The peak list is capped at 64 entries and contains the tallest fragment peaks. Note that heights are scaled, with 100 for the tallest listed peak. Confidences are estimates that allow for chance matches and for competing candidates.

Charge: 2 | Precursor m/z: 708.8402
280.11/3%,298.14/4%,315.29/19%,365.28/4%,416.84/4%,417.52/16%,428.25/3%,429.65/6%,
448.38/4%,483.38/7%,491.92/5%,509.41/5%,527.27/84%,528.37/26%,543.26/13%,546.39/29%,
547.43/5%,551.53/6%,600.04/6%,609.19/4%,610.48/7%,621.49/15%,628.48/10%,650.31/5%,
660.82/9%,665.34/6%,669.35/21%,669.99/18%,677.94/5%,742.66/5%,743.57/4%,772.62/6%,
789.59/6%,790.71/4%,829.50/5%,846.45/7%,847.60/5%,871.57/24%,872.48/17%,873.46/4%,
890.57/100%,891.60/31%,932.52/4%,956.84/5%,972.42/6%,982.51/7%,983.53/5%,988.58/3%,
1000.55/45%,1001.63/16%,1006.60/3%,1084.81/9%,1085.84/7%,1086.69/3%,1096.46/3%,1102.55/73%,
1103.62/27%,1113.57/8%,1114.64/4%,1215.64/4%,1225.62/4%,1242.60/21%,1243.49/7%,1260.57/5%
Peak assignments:
  417.52 y3
  546.39 y4
  789.59 y6
  890.57 y7
  1102.55 y9
  315.29 b3
  527.27 b5
  628.48 b6
  871.57 b8
  1000.55 b9
  1113.57 b10
  1242.60 b11
  988.58 y8-NH3
  509.41 b5-H2O
  610.48 b6-H2O
  982.51 b9-H2O
  1225.62 b11-NH3
  547.43 y4 13C
  891.60 y7 13C
  1001.63 b9 13C
  1103.62 y9 13C
  1114.64 b10 13C
  1243.49 b11 13C
Ranking: {"GTRPDTNEEIER": "99%"}
Modified residues: none; Chemical formula: C56H93N19O24; Calculated mass: 1415.6641 Da; Intensity explained: 66%; Bond coverage: 7 of 11; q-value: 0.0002; Order taken from the database: G1-R3, P4-D5, N7-E8

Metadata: The sample is from Bacillus subtilis subsp. subtilis str. 168. Experimental condition: strain: 168; material: cells; medium: LB; extract: anti-FLAG affinity pull-down, in-gel tryptic digest. The enzyme used for digestion was trypsin. The instrument in this experiment was Q Exactive Plus. Fragment masses are of low resolution, good to about 0.5 m/z.